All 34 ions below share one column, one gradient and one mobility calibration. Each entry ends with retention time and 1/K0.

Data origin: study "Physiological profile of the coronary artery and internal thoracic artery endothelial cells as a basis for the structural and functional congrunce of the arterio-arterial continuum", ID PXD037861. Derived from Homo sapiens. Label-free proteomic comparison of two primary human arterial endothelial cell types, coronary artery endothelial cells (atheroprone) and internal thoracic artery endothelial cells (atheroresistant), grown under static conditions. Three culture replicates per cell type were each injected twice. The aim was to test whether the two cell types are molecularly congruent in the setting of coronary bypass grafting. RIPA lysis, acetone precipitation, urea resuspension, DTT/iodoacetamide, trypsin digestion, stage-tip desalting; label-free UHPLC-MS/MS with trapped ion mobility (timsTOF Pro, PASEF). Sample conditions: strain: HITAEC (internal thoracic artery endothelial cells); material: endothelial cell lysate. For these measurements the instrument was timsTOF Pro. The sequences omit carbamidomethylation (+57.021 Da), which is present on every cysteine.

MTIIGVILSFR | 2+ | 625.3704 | 47.0 min | 0.946
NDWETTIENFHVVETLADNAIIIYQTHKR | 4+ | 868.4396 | 46.6 min | 1.037
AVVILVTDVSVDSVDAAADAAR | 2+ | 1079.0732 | 35.4 min | 1.238
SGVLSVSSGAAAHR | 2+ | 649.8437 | 11.1 min | 1.001
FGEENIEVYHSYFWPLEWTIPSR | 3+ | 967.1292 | 44.0 min | 1.067
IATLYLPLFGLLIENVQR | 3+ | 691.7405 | 47.3 min | 1.000
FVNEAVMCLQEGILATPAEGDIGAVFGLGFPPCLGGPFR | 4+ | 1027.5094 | 47.0 min | 1.207
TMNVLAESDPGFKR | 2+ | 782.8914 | 19.0 min | 1.087
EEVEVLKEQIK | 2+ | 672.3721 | 16.3 min | 1.007
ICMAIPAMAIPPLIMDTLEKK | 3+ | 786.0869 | 46.7 min | 1.123
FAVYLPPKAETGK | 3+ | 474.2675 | 19.5 min | 0.896
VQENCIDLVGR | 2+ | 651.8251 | 17.5 min | 0.938
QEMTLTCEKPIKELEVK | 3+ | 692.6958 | 19.8 min | 0.944
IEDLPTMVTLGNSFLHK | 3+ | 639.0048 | 35.8 min | 0.942
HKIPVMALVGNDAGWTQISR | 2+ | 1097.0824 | 29.1 min | 1.235
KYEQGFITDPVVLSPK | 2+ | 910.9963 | 25.6 min | 1.194
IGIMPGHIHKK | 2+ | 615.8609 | 8.6 min | 0.964
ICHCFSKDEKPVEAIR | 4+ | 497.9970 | 11.7 min | 0.855
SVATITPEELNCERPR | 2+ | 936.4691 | 18.7 min | 1.162
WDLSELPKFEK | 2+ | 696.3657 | 30.0 min | 1.045
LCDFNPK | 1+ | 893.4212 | 17.3 min | 1.051
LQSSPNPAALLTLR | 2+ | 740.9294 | 31.1 min | 1.040
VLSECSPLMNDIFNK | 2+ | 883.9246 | 32.2 min | 1.115
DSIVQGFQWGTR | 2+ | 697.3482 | 27.8 min | 0.980
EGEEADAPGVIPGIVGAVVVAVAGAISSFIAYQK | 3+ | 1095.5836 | 49.8 min | 1.252
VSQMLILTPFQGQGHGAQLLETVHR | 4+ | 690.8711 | 32.8 min | 0.940
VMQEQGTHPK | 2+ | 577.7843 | 5.8 min | 0.909
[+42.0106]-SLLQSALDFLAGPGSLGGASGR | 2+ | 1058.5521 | 47.7 min | 1.271
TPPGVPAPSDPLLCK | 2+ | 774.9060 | 23.8 min | 1.057
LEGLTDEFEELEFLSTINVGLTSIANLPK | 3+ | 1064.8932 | 47.3 min | 1.248
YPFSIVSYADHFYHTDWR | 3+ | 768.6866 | 35.9 min | 0.984
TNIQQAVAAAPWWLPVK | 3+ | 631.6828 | 39.6 min | 0.929
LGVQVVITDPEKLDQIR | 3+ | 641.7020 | 28.9 min | 0.908
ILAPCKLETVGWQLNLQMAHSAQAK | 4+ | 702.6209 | 31.7 min | 0.974